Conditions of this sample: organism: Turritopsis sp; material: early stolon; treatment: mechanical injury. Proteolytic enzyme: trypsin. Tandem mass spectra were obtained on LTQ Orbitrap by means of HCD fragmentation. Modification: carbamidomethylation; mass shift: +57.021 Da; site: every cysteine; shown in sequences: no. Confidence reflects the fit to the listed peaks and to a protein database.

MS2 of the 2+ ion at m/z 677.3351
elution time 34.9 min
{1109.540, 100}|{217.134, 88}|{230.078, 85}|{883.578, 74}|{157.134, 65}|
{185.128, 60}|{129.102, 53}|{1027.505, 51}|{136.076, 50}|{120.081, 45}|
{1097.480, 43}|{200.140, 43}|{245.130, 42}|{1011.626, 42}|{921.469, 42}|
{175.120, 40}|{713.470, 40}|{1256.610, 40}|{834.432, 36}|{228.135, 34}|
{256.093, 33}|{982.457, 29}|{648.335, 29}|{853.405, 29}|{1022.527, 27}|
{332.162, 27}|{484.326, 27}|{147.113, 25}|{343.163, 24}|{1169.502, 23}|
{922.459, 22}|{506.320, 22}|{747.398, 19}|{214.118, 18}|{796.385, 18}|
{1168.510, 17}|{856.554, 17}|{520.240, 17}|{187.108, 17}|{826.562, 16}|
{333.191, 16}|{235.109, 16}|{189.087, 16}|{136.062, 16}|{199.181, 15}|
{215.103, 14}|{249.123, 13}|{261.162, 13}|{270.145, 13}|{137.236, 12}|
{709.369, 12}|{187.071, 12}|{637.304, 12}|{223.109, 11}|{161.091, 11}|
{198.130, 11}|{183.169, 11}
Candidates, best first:
1) PFSTSSVSLDSAR: 99%
Modified residues: none
Calculated mass: 1352.6572 Da
Precursor mass error: -1.2 ppm
Cleavages seen: 9 of 12
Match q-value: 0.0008
Stretches of unproven order: S8-D10, S11-A12
Peak identities: 120.081 F immonium; 175.120 y1; 217.134 a2; 245.130 b2; 332.162 b3; 333.191 y3; 520.240 b5; 648.335 y6; 747.398 y7; 834.432 y8; 921.469 y9; 1022.527 y10; 1109.540 y11; 1256.610 y12